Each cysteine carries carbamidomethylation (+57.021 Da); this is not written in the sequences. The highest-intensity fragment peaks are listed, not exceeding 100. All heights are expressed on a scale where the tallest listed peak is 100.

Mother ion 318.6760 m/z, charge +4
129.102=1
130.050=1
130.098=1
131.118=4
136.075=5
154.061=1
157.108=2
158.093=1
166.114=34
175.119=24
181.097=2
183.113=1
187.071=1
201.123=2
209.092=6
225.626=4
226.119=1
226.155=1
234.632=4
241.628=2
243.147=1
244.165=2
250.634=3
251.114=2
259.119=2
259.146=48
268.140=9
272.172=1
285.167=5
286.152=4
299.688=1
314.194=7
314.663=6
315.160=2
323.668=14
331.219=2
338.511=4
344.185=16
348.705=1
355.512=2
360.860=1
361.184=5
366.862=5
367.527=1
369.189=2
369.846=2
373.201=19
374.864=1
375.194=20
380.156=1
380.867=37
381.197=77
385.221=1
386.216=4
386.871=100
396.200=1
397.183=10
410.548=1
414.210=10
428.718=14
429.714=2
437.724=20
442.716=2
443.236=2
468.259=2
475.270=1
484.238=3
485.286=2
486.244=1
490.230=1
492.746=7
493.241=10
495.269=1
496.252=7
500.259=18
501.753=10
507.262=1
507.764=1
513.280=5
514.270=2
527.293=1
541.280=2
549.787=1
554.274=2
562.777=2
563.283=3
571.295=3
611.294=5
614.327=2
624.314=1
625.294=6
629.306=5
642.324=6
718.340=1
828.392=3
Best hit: LQREVEGERR
Confidence: 99%
Elemental formula: C51H90N20O18 | Theoretical neutral mass: 1270.6742 Da | Error: +0.5 ppm | Matched intensity: 55% | Cleavages seen: 8 of 9 | Observed mass: 1270.675 Da | Order not fixed by the main ion series: G7-E8
Identified fragments: y1-H2O 157.108; y1-NH3 158.093; y2 2+ 166.114; y1 175.119; int EG 187.071; y4-NH3 2+ 250.634; y4 2+ 259.146; int RE-H2O 268.140; int QR 285.167; int RE 286.152; y2-NH3 314.194; y5-H2O 2+ 314.663; y5 2+ 323.668; y2 331.219; y8 3+ 344.185; y6 2+ 373.201; int REV 385.221; y9 3+ 386.871; int QRE-H2O 396.200; int QRE 414.210; y7-H2O 2+ 428.718; y7 2+ 437.724; y3-NH3 443.236; y4-NH3 500.259; y8-NH3 2+ 507.262; int QREV 513.280; b4 527.293; y9-NH3 2+ 571.295; y5-NH3 629.306

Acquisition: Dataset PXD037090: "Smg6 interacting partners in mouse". The sample comes from Mus musculus. Conditions of this sample: material: testis lysate; treatment: immunoprecipitation with anti-SMG7. For digestion, trypsin was used. Data were collected with HCD fragmentation on LTQ Orbitrap Elite.